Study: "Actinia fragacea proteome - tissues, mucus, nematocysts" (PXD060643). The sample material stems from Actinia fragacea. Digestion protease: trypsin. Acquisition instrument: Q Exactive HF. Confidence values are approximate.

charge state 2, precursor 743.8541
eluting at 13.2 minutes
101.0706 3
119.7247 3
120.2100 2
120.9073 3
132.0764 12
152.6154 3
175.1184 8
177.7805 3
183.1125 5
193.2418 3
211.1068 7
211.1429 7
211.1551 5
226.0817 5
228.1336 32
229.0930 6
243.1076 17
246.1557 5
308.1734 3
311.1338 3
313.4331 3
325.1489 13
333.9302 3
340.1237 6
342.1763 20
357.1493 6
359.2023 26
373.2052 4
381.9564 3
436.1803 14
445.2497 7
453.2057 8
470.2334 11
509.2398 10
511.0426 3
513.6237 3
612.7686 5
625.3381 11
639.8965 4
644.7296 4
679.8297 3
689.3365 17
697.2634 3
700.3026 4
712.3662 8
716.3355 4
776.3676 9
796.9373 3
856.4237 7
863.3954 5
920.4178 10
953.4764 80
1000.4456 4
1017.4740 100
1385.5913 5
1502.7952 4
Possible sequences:
- LNNQPGSSPM(+15.99)QAAR (0.99)
Modifications: oxidation on M10
Molecular formula: C59H99N21O22S
Theoretical neutral mass: 1485.6994 Da
Error: -3.9 ppm
Share of listed intensity explained: 71%
Bonds covered: 10 of 13
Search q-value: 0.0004
Measured neutral mass: 1485.694 Da
Residues whose order the peaks leave open: L1-N2, P9-M10, Q11-A12
Peak assignments:
101.0706 3 = imm(Q)
119.7247 3 = unknown
120.2100 2 = unknown
120.9073 3 = unknown
132.0764 12 = unknown
152.6154 3 = unknown
175.1184 8 = y1
177.7805 3 = unknown
183.1125 5 = unknown
193.2418 3 = unknown
211.1068 7 = b2-NH3
211.1429 7 = unknown
211.1551 5 = unknown
226.0817 5 = unknown
228.1336 32 = b2
229.0930 6 = internal NN
243.1076 17 = internal NQ
246.1557 5 = y2
308.1734 3 = unknown
311.1338 3 = unknown
313.4331 3 = unknown
325.1489 13 = b3-NH3
333.9302 3 = unknown
340.1237 6 = unknown
342.1763 20 = b3
357.1493 6 = internal NNQ
359.2023 26 = unknown
373.2052 4 = unknown
381.9564 3 = unknown
436.1803 14 = unknown
445.2497 7 = y4
453.2057 8 = b4-NH3
470.2334 11 = b4
509.2398 10 = y10++
511.0426 3 = unknown
513.6237 3 = unknown
612.7686 5 = unknown
625.3381 11 = y6-CH4SO
639.8965 4 = unknown
644.7296 4 = unknown
679.8297 3 = unknown
689.3365 17 = y6
697.2634 3 = unknown
700.3026 4 = unknown
712.3662 8 = y7-CH4SO
716.3355 4 = unknown
776.3676 9 = y7
796.9373 3 = unknown
856.4237 7 = y9-CH4SO
863.3954 5 = y8
920.4178 10 = y9
953.4764 80 = y10-CH4SO
1000.4456 4 = y10-NH3
1017.4740 100 = y10
1385.5913 5 = unknown
1502.7952 4 = unknown